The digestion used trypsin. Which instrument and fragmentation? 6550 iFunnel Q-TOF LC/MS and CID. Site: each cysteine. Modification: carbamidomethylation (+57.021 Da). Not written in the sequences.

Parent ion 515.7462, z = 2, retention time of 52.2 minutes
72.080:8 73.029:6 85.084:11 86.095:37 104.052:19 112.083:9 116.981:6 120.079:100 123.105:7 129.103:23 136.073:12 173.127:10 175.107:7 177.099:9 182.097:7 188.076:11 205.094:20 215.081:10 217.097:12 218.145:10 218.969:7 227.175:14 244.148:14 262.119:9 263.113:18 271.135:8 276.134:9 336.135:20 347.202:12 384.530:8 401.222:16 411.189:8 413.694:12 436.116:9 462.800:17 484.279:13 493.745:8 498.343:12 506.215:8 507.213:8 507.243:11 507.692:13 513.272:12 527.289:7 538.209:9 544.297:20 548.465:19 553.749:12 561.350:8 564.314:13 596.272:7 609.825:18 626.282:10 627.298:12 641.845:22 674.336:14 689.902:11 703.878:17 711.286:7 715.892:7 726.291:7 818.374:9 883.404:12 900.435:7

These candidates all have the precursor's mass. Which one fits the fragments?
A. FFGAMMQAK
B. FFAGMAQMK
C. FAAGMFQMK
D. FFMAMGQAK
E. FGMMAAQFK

Selected: E, FGMMAAQFK. Matched b and y ion counts: 1 for A, 1 for B, 1 for C, 1 for D and 6 for E.

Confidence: confident
Ions assigned:
M immonium 104.052
F immonium 120.079
a2 177.099
b2 205.094
internal-AAQ 271.135
b3 336.135
y7^2 413.694
b5 538.209
y5 564.314
y8 883.404